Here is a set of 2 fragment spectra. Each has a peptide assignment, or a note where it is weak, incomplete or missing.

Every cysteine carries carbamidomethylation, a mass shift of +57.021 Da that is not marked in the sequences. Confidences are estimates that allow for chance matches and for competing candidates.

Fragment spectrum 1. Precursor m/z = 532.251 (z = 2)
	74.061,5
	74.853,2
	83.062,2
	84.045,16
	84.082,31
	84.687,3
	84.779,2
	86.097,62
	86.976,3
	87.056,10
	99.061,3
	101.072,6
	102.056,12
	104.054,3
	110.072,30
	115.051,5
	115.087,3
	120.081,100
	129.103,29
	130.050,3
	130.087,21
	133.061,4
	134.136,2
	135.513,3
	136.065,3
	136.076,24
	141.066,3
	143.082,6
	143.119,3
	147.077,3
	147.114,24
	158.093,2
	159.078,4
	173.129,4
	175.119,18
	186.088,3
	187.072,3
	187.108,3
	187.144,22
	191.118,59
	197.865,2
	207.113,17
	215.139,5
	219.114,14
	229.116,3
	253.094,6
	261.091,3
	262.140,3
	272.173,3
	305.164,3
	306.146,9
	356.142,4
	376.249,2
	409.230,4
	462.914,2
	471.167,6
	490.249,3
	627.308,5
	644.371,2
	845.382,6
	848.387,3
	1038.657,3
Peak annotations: y1 at 147.114; y2 at 262.140; y4 at 490.249; y5 at 627.308; y7 at 845.382; b2 at 219.114; b3 at 306.146; y1-H2O at 129.103; y1-NH3 at 130.087; a2 at 191.118; int(DI) at 229.116; int(HD) at 253.094; int(SMHD) at 471.167; imm. K-NH3 at 84.082; imm. L/I at 86.097; imm. M at 104.054; imm. H at 110.072; imm. F at 120.081
Suggested sequence: AFSMHDIDK (prob. 50%)

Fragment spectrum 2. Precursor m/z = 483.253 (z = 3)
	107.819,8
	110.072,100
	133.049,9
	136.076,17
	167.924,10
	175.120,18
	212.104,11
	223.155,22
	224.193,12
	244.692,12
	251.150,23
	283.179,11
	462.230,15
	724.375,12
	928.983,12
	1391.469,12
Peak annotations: y1 at 175.120; b2 at 251.150; b7 at 724.375; a2 at 223.155; int(GPG) at 212.104; imm. H at 110.072; imm. Y at 136.076
Suggested sequence: HIGPGVYDIHSPR (prob. 75%)

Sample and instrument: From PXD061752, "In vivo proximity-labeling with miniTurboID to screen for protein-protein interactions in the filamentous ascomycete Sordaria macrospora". Sample origin: Sordaria macrospora. Mycelium grown 3 days in BMM, biotin pulse; lysis, Strep-Tactin affinity capture of biotinylated proteins, SDS-PAGE, in-gel trypsin digestion, C18 StageTips; nanoLC C18 on Q Exactive HF, data-dependent top10 HCD; MaxQuant LFQ. The digestion used trypsin. Instrument = Q Exactive HF. These are deconvoluted peaks, so an ion of higher charge, the precursor included, can appear at its 1+ m/z.